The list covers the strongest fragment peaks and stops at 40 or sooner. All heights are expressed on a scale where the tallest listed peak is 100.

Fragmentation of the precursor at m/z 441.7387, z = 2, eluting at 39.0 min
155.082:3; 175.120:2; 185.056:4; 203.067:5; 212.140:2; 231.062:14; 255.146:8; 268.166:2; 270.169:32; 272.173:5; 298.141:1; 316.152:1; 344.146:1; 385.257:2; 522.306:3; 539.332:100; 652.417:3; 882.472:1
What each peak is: 155.082: int. PG, 175.120: y1, 203.067: a2, 231.062: b2, 255.146: y2-NH3, 268.166: int. IPG, 270.169: y5²⁺, 272.173: y2, 316.152: a3, 344.146: b3, 385.257: y3, 522.306: y5-NH3, 539.332: y5, 652.417: y6, 882.472: precursor
Candidates, best first: {"DDIPGLPR": 0.99}
Mods: none; Theoretical neutral mass: 881.4607 Da; Mass error: +2.5 ppm; Backbone bonds with an ion: 5 of 7; Measured neutral mass: 881.463 Da; Stretches of unproven order: P4-G5

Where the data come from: Sample organism: Homo sapiens. The peptides come from proteins digested with trypsin. These are HCD spectra.